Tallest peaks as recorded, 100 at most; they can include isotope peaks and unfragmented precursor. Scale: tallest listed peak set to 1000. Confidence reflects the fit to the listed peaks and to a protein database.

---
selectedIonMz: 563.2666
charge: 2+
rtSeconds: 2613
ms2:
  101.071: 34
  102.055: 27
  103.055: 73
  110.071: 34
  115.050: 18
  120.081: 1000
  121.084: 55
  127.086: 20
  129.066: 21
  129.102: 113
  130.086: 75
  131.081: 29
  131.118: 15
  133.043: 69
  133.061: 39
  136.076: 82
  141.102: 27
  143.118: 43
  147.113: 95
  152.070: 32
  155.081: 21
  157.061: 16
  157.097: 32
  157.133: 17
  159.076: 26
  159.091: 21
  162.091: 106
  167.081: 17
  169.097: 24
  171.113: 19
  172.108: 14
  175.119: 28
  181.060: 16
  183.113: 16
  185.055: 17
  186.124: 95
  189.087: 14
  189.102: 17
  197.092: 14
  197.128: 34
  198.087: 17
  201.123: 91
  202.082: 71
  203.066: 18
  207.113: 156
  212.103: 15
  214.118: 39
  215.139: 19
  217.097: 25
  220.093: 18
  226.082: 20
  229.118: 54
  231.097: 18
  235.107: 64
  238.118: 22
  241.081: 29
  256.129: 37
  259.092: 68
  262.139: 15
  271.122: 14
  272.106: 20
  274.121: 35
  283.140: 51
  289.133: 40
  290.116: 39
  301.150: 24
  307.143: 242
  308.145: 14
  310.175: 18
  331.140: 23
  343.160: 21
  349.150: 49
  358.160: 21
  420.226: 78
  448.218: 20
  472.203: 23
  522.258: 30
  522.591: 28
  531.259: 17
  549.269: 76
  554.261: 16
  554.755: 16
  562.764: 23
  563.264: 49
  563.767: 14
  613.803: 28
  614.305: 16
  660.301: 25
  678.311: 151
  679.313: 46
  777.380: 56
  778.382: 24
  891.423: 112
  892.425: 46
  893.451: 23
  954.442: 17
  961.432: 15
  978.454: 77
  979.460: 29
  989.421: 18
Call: FSNVEEIC(+57.02)K
ID confidence: very strong
Chemical formula: C48H76N12O17S
Monoisotopic mass: 1124.5172 Da
Error: +1.3 ppm
Backbone bonds with an ion: 8 of 8
From protein: DNA topoisomerase 2 (Bm5019, A0A0J9XU95)
Residues: 1062-1070
Taxon: Brugia malayi
Measured neutral mass: 1124.519 Da
Order not shown by the fragments: none
Ions assigned: E immonium = 102.055, F immonium = 120.081, F immonium isotope = 121.084, y1-18 = 129.102, y1-17 = 130.086, C(cam) immonium = 133.043, y1 = 147.113, internal NV-28 = 186.124, internal VE-28 = 201.123, internal SN = 202.082, a2 = 207.113, internal NV = 214.118, b2-18 = 217.097, internal VE = 229.118, internal EE-28 = 231.097, b2 = 235.107, internal EE-18 = 241.081, internal EE = 259.092, internal IC(+57.02) = 274.121, internal SNV-18 = 283.140, y2-18 = 289.133, y2-17 = 290.116, internal SNV = 301.150, y2 = 307.143, y2 isotope = 308.145, b3-18 = 331.140, internal NVE = 343.160, b3 = 349.150, internal VEE = 358.160, y3 = 420.226, b4 = 448.218, internal NVEE = 472.203, y4-18 = 531.259, y4 = 549.269, prec-18^2 = 554.261, prec-17^2 = 554.755, prec^2 = 563.264, prec^2 isotope = 563.767, y5-18 = 660.301, y5 = 678.311, y5 isotope = 679.313, y6 = 777.380, y6 isotope = 778.382, y7 = 891.423, y7 isotope = 892.425, y8-17 = 961.432, y8 = 978.454, y8 isotope = 979.460

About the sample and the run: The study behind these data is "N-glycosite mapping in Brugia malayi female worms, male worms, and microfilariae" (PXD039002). The sample derives from Brugia malayi. Sample details: material: microfilariae; time: microfilariae; treatment: PNGase F deglycosylation in 18O water; extract: total tryptic peptides (no enrichment). Digestion: trypsin. For these measurements the instrument was Q Exactive and fragmentation was done by HCD.